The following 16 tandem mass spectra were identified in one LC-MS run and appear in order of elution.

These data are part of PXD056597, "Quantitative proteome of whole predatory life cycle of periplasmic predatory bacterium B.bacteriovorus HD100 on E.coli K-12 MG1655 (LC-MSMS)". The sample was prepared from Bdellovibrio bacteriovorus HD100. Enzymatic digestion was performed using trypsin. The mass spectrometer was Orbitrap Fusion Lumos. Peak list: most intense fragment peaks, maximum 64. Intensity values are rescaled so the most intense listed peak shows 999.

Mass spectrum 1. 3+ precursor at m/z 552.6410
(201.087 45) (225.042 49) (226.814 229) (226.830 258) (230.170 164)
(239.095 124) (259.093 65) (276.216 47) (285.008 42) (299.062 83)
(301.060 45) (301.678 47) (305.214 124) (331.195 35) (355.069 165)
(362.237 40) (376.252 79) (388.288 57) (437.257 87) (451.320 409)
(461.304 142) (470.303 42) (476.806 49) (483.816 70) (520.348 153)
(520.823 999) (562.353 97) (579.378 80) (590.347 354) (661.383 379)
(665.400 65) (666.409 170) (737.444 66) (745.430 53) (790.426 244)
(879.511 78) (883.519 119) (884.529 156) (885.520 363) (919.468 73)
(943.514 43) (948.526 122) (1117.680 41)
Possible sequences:
- [TMTpro]-GVEAEEASQK[TMTpro], probability 0.99
Molecular formula: C58[13C]14H120N14[15N]4O25
Annotation: 451.32 -> y1 | 661.38 -> b4 | 590.35 -> b3 | 790.43 -> b5 | 666.41 -> y3 | 461.30 -> b2 | 305.21 -> cleaved tag | 562.35 -> a3 | 579.38 -> y2 | 919.47 -> b6 | 737.44 -> y4 | 362.24 -> b1

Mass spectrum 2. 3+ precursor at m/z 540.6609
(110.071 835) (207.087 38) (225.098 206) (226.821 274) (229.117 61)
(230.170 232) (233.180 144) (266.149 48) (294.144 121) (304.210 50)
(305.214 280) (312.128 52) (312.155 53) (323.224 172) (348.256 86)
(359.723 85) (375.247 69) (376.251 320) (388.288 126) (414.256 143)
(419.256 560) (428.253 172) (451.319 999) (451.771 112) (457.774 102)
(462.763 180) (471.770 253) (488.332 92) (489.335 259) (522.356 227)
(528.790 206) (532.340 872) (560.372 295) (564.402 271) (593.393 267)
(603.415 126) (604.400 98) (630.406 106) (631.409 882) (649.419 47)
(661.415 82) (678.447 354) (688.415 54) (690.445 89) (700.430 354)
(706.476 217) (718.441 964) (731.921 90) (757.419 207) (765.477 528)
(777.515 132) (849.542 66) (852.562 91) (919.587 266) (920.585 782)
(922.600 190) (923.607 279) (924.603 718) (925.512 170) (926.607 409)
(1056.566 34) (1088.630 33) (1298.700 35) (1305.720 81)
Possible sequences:
- [TMTpro]-NLVSHSNIK[TMTpro], probability 0.99
Molecular formula: C59[13C]14H124N16[15N]4O20
Annotation: 451.32 -> y1 | 718.44 -> b4 | 631.41 -> b3 | 532.34 -> b2 | 110.07 -> imm(H) | 419.26 -> b1 | 765.48 -> y4 | 700.43 -> b4-H2O | 678.45 -> y3 | 305.21 -> cleaved tag | 564.40 -> y2 | 471.77 -> b6++ | 528.79 -> b7++ | 225.10 -> int SH | 462.76 -> b6-H2O++ | 428.25 -> b5++ | 925.51 -> b6-NH3 | 603.42 -> a3 | 451.77 -> y5++ | 690.45 -> a4 | 661.42 -> y3-NH3 | 312.13 -> int SHS | 207.09 -> int SH-H2O | 1056.57 -> b7 | 1088.63 -> y7

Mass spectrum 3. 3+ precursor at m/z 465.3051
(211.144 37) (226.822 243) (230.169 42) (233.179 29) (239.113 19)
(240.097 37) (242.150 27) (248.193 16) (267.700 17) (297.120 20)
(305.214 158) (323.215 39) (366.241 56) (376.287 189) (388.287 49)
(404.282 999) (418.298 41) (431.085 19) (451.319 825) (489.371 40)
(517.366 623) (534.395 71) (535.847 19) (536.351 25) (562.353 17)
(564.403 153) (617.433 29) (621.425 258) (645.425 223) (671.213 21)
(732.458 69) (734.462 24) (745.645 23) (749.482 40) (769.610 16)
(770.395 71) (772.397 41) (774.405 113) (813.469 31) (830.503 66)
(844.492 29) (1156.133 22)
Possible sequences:
- [TMTpro]-VIQQGLK[TMTpro], probability 0.99
Molecular formula: C51[13C]14H114N12[15N]4O16
Annotation: 404.28 -> b1 | 451.32 -> y1 | 517.37 -> b2 | 621.43 -> y3 | 645.43 -> b3 | 376.29 -> a1 | 305.21 -> cleaved tag | 564.40 -> y2 | 732.46 -> y4-NH3 | 830.50 -> b5 | 489.37 -> a2 | 749.48 -> y4 | 617.43 -> a3 | 242.15 -> int IQ

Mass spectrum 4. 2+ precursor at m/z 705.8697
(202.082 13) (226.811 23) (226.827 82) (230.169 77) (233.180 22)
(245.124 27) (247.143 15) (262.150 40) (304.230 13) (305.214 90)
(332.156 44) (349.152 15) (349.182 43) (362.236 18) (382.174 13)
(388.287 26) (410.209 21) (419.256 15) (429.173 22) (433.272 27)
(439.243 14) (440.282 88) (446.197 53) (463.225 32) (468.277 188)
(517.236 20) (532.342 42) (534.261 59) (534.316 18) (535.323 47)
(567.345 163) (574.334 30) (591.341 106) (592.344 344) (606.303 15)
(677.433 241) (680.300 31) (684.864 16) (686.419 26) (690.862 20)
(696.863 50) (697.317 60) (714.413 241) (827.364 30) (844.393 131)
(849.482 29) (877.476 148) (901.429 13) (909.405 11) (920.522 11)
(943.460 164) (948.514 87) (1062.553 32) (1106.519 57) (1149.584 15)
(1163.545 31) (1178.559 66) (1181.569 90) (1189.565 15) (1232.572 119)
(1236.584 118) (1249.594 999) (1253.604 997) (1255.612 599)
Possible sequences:
- [TMTpro]-YVFYANSSR, probability 0.99
Molecular formula: C59[13C]7H96N14[15N]2O18
Annotation: 714.41 -> b3 | 468.28 -> b1 | 943.46 -> y8 | 567.35 -> b2 | 877.48 -> b4 | 844.39 -> y7 | 305.21 -> cleaved tag | 440.28 -> a1 | 948.51 -> b5 | 534.26 -> y5 | 446.20 -> y4-NH3 | 696.86 -> parent-H2O++ | 332.16 -> y3-NH3 | 349.18 -> y3 | 262.15 -> y2 | 1062.55 -> b6 | 463.23 -> y4 | 680.30 -> y6-NH3 | 827.36 -> y7-NH3 | 849.48 -> a4 | 245.12 -> y2-NH3 | 686.42 -> a3 | 410.21 -> int VFY | 517.24 -> y5-NH3 | 349.15 -> int YAN | 1149.58 -> b7 | 382.17 -> int FYA | 920.52 -> a5

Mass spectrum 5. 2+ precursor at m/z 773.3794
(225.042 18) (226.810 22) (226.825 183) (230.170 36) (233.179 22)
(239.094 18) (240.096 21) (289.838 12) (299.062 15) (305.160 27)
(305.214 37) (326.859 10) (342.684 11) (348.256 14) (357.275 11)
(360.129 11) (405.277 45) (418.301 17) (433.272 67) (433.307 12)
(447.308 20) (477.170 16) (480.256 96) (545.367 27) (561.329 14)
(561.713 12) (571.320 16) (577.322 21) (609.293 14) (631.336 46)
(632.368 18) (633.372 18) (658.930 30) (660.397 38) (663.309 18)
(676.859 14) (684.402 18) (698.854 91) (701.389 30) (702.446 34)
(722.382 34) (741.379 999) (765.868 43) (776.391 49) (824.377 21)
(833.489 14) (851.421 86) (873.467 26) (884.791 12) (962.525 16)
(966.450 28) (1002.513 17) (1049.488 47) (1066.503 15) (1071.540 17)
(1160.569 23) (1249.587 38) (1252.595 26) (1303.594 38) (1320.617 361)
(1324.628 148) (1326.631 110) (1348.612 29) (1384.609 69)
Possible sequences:
- [TMTpro]-QM[Oxidation]DELESAFR, probability 0.90
Molecular formula: C59[13C]7H105N15[15N]2O23S
Annotation: 741.38 -> parent-CH4SO++ | 480.26 -> y4 | 851.42 -> y7 | 433.27 -> b1 | 1049.49 -> y9-CH4SO | 631.34 -> b3-CH4SO | 405.28 -> a1 | 305.21 -> cleaved tag | 722.38 -> y6 | 966.45 -> y8 | 305.16 -> y2-NH3 | 873.47 -> b5-CH4SO | 1160.57 -> b8-CH4SO | 824.38 -> b4 | 1066.50 -> b6 | 609.29 -> y5

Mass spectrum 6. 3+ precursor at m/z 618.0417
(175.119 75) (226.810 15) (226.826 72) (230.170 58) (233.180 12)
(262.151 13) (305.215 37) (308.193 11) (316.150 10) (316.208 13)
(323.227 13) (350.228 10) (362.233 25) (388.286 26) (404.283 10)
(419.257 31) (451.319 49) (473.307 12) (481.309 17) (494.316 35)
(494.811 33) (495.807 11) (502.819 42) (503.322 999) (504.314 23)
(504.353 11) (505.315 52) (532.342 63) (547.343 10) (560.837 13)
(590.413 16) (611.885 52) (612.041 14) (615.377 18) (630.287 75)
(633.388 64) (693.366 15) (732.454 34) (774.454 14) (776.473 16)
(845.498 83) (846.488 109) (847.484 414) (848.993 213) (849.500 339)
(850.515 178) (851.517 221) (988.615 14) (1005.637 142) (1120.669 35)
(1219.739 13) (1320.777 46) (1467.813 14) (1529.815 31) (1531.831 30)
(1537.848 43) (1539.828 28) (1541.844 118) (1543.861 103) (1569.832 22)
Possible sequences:
- [TMTpro]-GGITVDPTK[TMTpro]LSR, probability 0.99
Molecular formula: C69[13C]14H144N18[15N]4O24
Annotation: 503.32 -> y6++ | 847.48 -> b6 | 1005.64 -> y6 | 175.12 -> y1 | 633.39 -> b4 | 532.34 -> b3 | 1320.78 -> y9 | 305.22 -> cleaved tag | 494.32 -> y6-H2O++ | 1120.67 -> y7 | 732.45 -> b5 | 494.81 -> y6-NH3++ | 419.26 -> b2 | 362.23 -> b1 | 615.38 -> b4-H2O | 612.04 -> parent-H2O+++ | 988.62 -> y6-NH3 | 262.15 -> y2 | 560.84 -> y7++ | 1219.74 -> y8 | 316.15 -> int TVD

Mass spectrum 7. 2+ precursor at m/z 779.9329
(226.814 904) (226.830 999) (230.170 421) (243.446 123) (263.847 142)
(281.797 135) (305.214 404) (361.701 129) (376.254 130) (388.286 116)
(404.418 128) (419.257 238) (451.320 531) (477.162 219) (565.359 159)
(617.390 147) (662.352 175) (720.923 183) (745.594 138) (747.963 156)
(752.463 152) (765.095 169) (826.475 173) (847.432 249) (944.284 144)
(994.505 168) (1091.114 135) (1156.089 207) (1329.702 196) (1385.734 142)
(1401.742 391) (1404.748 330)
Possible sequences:
- [TMTpro]-NGWANFNK[TMTpro], probability 0.99
Molecular formula: C59[13C]14H109N15[15N]4O18
Annotation: 451.32 -> y1 | 305.21 -> cleaved tag | 847.43 -> b5 | 419.26 -> b1 | 662.35 -> b3 | 826.48 -> y4 | 994.51 -> b6 | 565.36 -> y2

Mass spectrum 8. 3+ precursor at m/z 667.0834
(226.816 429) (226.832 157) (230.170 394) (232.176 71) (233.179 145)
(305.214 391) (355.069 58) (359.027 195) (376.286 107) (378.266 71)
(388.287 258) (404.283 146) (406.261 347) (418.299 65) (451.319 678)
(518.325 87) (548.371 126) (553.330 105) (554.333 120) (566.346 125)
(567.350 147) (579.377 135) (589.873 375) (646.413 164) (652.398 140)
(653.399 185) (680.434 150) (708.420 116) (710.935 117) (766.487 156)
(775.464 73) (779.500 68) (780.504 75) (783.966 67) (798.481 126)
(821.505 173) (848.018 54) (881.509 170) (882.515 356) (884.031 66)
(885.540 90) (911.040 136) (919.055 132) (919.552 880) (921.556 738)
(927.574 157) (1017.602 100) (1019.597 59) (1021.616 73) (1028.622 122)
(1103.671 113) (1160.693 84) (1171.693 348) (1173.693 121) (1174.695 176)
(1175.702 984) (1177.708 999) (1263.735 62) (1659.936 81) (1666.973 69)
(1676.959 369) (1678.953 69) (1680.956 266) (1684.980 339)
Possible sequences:
- [TMTpro]-VNLK[TMTpro]DLEQK[TMTpro], probability 0.99
Molecular formula: C71[13C]21H158N16[15N]6O25
Annotation: 451.32 -> y1 | 305.21 -> cleaved tag | 589.87 -> b5++ | 821.51 -> y4 | 646.41 -> b6++ | 404.28 -> b1 | 579.38 -> y2 | 798.48 -> y8++ | 710.94 -> b7++ | 708.42 -> y3 | 376.29 -> a1 | 518.33 -> b2

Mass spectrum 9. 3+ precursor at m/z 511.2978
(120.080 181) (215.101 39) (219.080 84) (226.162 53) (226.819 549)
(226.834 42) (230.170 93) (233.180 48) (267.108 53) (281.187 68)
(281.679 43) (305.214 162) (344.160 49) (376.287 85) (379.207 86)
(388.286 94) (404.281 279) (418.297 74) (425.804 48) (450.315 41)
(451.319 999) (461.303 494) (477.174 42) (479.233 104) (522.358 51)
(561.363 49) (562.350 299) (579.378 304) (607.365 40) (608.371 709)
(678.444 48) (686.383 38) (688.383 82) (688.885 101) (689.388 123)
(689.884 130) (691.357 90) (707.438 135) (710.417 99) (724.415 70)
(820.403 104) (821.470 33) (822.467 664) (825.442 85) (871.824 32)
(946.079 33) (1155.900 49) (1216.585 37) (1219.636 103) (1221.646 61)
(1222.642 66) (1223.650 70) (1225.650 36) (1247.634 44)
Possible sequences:
- [TMTpro]-VGFVDMQK[TMTpro], probability 0.99
Molecular formula: C57[13C]14H116N12[15N]4O18S
Annotation: 451.32 -> y1 | 608.37 -> b3 | 822.47 -> b5 | 461.30 -> b2 | 579.38 -> y2 | 562.35 -> y2-NH3 | 404.28 -> b1 | 120.08 -> imm(F) | 305.21 -> cleaved tag | 707.44 -> b4 | 710.42 -> y3 | 376.29 -> a1 | 825.44 -> y4 | 226.16 -> y1++ | 561.36 -> y2-H2O | 281.68 -> y2-NH3++ | 215.10 -> int VD

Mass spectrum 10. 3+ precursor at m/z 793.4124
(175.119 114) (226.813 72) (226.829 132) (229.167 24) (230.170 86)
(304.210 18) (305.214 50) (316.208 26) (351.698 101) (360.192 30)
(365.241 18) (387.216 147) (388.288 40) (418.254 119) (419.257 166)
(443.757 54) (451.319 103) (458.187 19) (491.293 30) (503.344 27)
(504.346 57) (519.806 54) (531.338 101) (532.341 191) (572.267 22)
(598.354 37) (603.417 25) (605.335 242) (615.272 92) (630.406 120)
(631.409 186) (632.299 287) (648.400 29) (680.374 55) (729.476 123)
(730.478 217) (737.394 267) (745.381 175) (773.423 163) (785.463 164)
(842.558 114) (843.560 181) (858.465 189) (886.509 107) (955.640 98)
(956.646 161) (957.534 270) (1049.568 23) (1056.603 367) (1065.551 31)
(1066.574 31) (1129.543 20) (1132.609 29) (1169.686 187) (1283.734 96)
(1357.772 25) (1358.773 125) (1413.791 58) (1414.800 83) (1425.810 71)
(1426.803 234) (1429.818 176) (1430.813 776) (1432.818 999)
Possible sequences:
- [TMTpro]-WNPALYTVSSNENM[Oxidation]K[TMTpro], probability 0.90
Molecular formula: C93[13C]14H166N22[15N]4O32S
Annotation: 605.34 -> b2 | 773.42 -> b4 | 886.51 -> b5 | 451.32 -> y1 | 305.21 -> cleaved tag | 598.35 -> y2 | 1065.55 -> y7-CH4SO | 491.29 -> b1 | 648.40 -> y3-CH4SO | 1132.61 -> b7-H2O | 1049.57 -> b6 | 1129.54 -> y7

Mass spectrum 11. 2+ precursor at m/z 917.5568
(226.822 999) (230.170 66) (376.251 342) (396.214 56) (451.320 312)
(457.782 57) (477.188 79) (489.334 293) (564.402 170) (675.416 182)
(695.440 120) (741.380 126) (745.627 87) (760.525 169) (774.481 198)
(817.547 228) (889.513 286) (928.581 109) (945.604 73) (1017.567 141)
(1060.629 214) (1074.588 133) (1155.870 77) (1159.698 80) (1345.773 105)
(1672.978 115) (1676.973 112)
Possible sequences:
- [TMTpro]-AIWVDQGPVLK[TMTpro], probability 0.99
Molecular formula: C74[13C]14H142N16[15N]4O21
Annotation: 376.25 -> b1 | 451.32 -> y1 | 489.33 -> b2 | 889.51 -> b5 | 817.55 -> y5 | 1060.63 -> y7 | 774.48 -> b4 | 675.42 -> b3 | 564.40 -> y2 | 760.53 -> y4 | 1017.57 -> b6 | 1074.59 -> b7 | 928.58 -> y6-NH3 | 1345.77 -> y9 | 1159.70 -> y8 | 945.60 -> y6

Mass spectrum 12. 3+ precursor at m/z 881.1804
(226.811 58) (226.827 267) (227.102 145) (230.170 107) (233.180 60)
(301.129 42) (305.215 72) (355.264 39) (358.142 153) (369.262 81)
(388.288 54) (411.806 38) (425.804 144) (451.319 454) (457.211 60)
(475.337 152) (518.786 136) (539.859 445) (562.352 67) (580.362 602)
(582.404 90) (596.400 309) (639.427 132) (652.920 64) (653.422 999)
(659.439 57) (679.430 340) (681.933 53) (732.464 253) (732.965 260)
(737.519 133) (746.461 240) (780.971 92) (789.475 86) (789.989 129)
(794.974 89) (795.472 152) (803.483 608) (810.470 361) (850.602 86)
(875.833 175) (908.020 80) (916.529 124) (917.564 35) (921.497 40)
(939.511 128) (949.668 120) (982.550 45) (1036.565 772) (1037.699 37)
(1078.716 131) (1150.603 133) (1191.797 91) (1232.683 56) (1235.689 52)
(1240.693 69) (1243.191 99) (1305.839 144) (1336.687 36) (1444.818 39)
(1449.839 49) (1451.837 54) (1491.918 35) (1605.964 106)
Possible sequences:
- [TMTpro]-K[TMTpro]IVELNWNPEMVEK[TMTpro], probability 0.99
Molecular formula: C102[13C]21H200N22[15N]6O32S
Annotation: 653.42 -> b6++ | 1036.57 -> y6 | 803.48 -> b8++ | 580.36 -> y2 | 451.32 -> y1 | 539.86 -> b4++ | 810.47 -> y4 | 679.43 -> y3 | 596.40 -> b5++ | 746.46 -> b7++ | 358.14 -> int PEM | 795.47 -> b8-NH3++ M+1 | 475.34 -> b3++ | 227.10 -> int PE | 1305.84 -> b6 | 425.80 -> b2++ | 518.79 -> y6++ | 1150.60 -> y7 | 737.52 -> b1 | 1078.72 -> b4 | 939.51 -> y5 | 916.53 -> b10++ | 949.67 -> b3 | 1605.96 -> b8 | 1191.80 -> b5 | 794.97 -> b8-NH3++ | 850.60 -> b2 | 369.26 -> b1++ | 908.02 -> b10-NH3++ | 305.22 -> cleaved tag | 562.35 -> y2-H2O | 457.21 -> int PEMV | 301.13 -> int NW | 921.50 -> y5-H2O | 1336.69 -> y8 | 1491.92 -> b7

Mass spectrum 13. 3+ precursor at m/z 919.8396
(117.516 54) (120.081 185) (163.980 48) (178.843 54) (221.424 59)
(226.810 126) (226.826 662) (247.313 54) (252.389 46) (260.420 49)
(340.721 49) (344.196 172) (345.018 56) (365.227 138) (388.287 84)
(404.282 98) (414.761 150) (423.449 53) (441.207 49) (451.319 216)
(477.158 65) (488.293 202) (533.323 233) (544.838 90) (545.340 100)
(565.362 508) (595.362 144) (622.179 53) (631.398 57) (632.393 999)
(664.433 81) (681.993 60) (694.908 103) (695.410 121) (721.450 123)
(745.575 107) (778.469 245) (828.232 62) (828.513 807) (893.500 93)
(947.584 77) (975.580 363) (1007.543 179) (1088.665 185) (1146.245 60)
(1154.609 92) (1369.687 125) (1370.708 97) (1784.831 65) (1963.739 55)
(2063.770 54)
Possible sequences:
- [TMTpro]-VEVPVFLTQASQFNDGGVNK[TMTpro], probability 0.99
Molecular formula: C112[13C]14H199N27[15N]4O37
Annotation: 632.39 -> b3 | 828.51 -> b5 | 565.36 -> y2 | 975.58 -> b6 | 778.47 -> y5 | 533.32 -> b2 | 451.32 -> y1 | 1088.67 -> b7 | 120.08 -> imm(F) | 1007.54 -> y7 | 344.20 -> int PVF | 721.45 -> y4 | 404.28 -> b1 | 893.50 -> y6 | 1154.61 -> y8 | 664.43 -> y3 | 947.58 -> a6

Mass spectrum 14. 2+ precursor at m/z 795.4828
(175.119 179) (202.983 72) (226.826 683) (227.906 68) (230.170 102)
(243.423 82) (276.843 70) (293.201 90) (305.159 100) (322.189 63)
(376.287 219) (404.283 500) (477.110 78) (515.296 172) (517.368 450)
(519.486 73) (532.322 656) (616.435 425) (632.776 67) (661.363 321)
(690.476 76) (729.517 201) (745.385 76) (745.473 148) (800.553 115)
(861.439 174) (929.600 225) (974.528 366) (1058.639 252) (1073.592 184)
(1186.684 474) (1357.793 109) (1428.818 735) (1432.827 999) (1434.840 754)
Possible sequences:
- [TMTpro]-VLVLAEEPIFR, probability 0.99
Molecular formula: C69[13C]7H125N15[15N]2O19
Annotation: 532.32 -> y4 | 404.28 -> b1 | 1186.68 -> y10 | 517.37 -> b2 | 616.44 -> b3 | 974.53 -> y8 | 661.36 -> y5 | 1058.64 -> b7 | 929.60 -> b6 | 376.29 -> a1 | 729.52 -> b4 | 1073.59 -> y9 | 175.12 -> y1 | 861.44 -> y7 | 515.30 -> y4-NH3 | 800.55 -> b5 | 305.16 -> y2-NH3 | 322.19 -> y2

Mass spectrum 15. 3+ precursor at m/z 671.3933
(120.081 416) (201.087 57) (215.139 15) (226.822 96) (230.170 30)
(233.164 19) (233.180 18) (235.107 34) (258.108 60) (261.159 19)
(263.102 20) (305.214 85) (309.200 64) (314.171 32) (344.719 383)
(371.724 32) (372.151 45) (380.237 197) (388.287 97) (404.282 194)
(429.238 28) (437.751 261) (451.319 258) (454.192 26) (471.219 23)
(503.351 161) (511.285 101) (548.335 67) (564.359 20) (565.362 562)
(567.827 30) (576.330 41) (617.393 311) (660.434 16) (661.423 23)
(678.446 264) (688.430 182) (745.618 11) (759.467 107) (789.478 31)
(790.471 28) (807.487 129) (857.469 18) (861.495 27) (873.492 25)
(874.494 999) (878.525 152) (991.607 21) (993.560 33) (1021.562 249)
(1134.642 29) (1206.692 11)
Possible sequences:
- [TMTpro]-VVNAADFLAELNK[TMTpro], probability 0.99
Molecular formula: C79[13C]14H152N18[15N]4O26
Annotation: 874.49 -> b6 | 565.36 -> y2 | 120.08 -> imm(F) | 617.39 -> b3 | 678.45 -> y3 | 451.32 -> y1 | 1021.56 -> b7 | 404.28 -> b1 | 688.43 -> b4 | 503.35 -> b2 | 878.53 -> y5 | 807.49 -> y4 | 759.47 -> b5 | 305.21 -> cleaved tag | 548.34 -> y2-NH3 | 258.11 -> int AAD | 201.09 -> int AE | 372.15 -> int NAAD | 235.11 -> int DF-CO | 314.17 -> int LAE | 789.48 -> y4-H2O | 1134.64 -> b8 | 861.50 -> y5-NH3 | 661.42 -> y3-NH3 | 991.61 -> y6 | 263.10 -> int DF | 233.16 -> int FL-CO | 261.16 -> int FL | 857.47 -> b6-NH3 | 660.43 -> y3-H2O

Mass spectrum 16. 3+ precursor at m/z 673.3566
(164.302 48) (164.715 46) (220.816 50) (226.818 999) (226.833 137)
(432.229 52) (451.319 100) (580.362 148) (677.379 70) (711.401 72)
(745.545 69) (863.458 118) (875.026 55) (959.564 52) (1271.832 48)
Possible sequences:
- [TMTpro]-DVTGWMAELMEK[TMTpro], probability 0.90
Molecular formula: C77[13C]14H146N16[15N]4O26S2
Annotation: 580.36 -> y2 | 863.46 -> b5 | 451.32 -> y1 | 711.40 -> y3 | 677.38 -> b4